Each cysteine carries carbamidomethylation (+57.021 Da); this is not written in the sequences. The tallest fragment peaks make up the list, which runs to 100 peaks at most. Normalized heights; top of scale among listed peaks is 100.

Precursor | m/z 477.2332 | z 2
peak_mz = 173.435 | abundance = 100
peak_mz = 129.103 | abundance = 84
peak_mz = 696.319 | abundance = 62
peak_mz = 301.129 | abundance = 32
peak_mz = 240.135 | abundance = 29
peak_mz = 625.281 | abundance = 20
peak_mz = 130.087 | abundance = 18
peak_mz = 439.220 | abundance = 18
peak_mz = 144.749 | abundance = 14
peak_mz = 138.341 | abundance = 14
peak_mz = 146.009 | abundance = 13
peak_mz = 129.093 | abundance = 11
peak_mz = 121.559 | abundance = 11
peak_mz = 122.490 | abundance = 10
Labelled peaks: y3 +YEK = 439.220, y5 +DA = 625.281, y6 +A = 696.319, y1-H2O = 129.103, y1-NH3 = 130.087, b2-H2O = 240.135
Shortlist:
1. EKADAYEK (good, 90%)
PTMs: none
Monoisotopic mass: 952.4502 Da
Backbone bonds with an ion: 3 of 7
Species: Mus musculus
Measured neutral mass: 952.452 Da
Order taken from the database: E1-K2, D4-A5, Y6-K8

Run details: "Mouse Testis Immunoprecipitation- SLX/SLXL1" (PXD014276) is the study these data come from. Species sampled: Mus musculus. Sample details: material: testis lysate; treatment: SLX/SLXL1 antibody immunoprecipitation. For digestion, trypsin was used. Fragmented using HCD.